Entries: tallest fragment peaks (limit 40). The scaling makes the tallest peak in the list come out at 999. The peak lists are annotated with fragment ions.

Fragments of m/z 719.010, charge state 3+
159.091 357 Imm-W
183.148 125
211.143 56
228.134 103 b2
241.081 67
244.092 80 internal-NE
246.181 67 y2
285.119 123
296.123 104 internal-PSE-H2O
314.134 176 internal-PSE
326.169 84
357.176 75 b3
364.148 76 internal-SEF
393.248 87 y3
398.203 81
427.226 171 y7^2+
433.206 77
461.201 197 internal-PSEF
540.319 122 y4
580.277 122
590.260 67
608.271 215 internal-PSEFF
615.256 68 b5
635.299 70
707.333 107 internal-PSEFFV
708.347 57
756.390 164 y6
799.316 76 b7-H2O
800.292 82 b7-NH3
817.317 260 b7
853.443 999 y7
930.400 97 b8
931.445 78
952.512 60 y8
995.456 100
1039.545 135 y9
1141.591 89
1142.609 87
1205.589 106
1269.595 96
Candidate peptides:
#1 LNEEESDIWSVPSEFFVK [0.99]
Chemical formula: C99H143N21O33
Monoisotopic mass: 2154.0157 Da
Intensity explained: 72%
Bond coverage: 12 of 17
Neutral mass: 2154.008 Da
Stretches of unproven order: L1-N2, S6-D7, S13-E14, V17-K18

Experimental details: Taxonomy: Mytilus edulis. The sample: material: digestive gland mitochondria; extract: phosphoprotein enrichment; treatment: hypoxia-reoxygenation (10 min anoxia, 15 min reoxygenation). The peptides result from digestion with trypsin. Instrument for these spectra: Q Exactive.